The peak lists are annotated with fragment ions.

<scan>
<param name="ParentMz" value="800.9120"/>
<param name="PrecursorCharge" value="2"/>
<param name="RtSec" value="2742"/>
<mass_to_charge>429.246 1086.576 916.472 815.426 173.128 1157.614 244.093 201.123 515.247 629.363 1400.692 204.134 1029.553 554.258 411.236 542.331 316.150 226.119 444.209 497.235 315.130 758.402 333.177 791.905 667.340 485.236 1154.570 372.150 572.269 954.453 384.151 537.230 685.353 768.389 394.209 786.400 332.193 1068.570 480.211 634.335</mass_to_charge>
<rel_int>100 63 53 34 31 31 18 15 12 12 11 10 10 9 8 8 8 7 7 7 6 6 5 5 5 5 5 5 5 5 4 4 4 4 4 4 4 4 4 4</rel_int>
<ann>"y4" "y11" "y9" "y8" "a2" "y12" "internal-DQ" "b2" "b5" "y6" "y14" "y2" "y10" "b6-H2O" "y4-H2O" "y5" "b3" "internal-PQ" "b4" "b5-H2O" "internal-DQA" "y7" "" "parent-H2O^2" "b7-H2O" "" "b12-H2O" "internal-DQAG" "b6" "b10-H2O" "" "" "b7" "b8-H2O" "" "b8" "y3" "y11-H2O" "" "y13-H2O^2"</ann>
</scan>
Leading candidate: SIDQAGLTGESLPQGK (almost certain)
Modified residues: none; Elemental formula: C67H113N19O26; Calculated mass: 1599.8104 Da; Mass error: -0.6 ppm; Bond coverage: 13 of 15; Termini: one end was not made by the enzyme

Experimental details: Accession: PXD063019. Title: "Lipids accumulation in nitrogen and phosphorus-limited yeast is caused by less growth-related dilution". Species in the dataset: Yarrowia lipolytica and Rhodotorula toruloides. The sample: strain: IFO0880; material: cells; method: label-free data-dependent acquisition, Orbitrap Fusion Lumos. The enzyme used for digestion was trypsin. Tandem mass spectra were obtained by HCD.